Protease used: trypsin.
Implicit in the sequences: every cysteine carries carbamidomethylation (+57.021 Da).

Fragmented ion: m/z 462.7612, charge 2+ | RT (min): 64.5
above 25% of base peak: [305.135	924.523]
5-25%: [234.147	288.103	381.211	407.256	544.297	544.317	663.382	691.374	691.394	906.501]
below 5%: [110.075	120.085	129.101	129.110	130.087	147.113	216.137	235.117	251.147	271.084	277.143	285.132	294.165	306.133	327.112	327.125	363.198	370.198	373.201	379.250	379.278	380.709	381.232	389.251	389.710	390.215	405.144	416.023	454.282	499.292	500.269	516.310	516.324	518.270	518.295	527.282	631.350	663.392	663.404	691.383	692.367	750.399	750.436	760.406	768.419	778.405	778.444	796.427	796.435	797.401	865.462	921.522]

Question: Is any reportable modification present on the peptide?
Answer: None.

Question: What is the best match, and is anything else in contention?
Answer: RHLHFSK
Certainty: confident
Other possibilities: nothing close

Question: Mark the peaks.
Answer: 147.113 -> y1 | 234.147 -> y2 | 381.211 -> y3 | 518.270 -> y4 | 631.350 -> y5 | 768.419 -> y6 | 294.165 -> b2 | 407.256 -> b3 | 544.317 -> b4 | 691.383 -> b5 | 778.405 -> b6 | 389.710 -> b6++ | 129.101 -> y1-H2O | 130.087 -> y1-NH3 | 216.137 -> y2-H2O | 363.198 -> y3-H2O | 500.269 -> y4-H2O | 750.399 -> y6-H2O | 277.143 -> b2-NH3 | 527.282 -> b4-NH3 | 760.406 -> b6-H2O | 380.709 -> b6-H2O++ | 379.250 -> a3 | 663.382 -> a5 | 924.523 -> parent

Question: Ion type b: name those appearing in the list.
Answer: b2, b3, b4, b5 and b6.

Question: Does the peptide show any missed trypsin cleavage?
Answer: The number of missed sites is 1: after R1.